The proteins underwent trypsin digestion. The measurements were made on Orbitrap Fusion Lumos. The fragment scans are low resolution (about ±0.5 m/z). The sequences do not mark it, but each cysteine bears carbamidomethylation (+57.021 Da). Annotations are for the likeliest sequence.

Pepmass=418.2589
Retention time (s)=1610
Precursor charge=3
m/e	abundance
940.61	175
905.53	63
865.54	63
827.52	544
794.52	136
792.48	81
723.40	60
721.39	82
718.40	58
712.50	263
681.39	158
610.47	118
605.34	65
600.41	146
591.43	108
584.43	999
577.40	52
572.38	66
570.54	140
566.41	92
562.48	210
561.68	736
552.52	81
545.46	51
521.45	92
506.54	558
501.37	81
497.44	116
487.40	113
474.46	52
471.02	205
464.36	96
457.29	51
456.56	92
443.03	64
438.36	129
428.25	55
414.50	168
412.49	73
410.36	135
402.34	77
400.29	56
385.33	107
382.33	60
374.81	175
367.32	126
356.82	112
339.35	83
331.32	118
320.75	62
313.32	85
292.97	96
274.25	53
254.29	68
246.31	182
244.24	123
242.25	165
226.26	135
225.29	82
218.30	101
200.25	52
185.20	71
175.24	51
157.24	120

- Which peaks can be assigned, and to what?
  [(218.30, "y2 +AK"), (331.32, "y3 +L"), (487.40, "y5 +GV"), (244.24, "y5^2"), (584.43, "y6 +P"), (292.97, "y6^2"), (712.50, "y7 +K"), (356.82, "y7^2"), (827.52, "y8 +D"), (414.50, "y8^2"), (940.61, "y9 +L"), (471.02, "y9^2"), (506.54, "y10^2 +A"), (570.54, "y11^2 +Q"), (242.25, "b2 +IQ"), (200.25, "y2-H2O"), (905.53, "b9-NH3"), (313.32, "b3 or y3-H2O"), (374.81, "b7-H2O^2 or y11-H2O^3")]

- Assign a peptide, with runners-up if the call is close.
  IQALDKPGVLAK
Match probability: 99%